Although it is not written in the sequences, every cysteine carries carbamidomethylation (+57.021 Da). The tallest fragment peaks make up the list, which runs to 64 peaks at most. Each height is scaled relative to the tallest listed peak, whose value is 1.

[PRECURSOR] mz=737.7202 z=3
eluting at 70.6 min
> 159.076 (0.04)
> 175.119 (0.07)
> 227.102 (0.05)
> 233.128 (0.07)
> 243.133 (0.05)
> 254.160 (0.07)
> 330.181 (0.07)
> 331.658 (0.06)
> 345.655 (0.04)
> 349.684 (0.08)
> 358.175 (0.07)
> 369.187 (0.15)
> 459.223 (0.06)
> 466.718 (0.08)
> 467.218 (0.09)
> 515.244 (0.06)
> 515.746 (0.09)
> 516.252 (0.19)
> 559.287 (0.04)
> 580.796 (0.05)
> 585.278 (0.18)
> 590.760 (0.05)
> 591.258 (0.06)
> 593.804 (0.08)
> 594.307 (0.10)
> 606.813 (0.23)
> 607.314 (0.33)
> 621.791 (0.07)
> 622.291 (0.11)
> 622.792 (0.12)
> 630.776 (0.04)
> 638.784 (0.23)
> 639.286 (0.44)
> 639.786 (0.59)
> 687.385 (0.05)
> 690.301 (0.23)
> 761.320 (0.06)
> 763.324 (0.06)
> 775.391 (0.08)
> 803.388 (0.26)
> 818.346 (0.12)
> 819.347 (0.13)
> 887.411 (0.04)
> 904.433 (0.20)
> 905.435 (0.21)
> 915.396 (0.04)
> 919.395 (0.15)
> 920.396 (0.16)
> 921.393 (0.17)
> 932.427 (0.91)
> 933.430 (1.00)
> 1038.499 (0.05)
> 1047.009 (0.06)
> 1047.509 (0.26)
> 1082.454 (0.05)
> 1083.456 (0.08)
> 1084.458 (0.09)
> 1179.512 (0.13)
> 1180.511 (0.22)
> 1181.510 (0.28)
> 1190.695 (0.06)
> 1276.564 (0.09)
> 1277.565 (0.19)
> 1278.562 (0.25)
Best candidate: DAYSGSINNVYIVKPTGWVK
Estimated confidence: 60%
Alternative assignments: another sequence or form - 40%
Precursor neutral mass: 2210.139 Da
Fragment matches:
159.076,a2
687.385,y6
1190.695,y10

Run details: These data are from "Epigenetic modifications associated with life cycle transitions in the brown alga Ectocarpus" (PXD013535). The biological source of the sample is Ectocarpus siliculosus. Experimental condition: strain: Ec32; material: histones from isolated nuclei; extract: acid-extracted histones, SDS-PAGE gel band, protease digest. Peptides were generated by digestion with trypsin. Tandem mass spectra were obtained on Q Exactive HF-X by means of HCD fragmentation.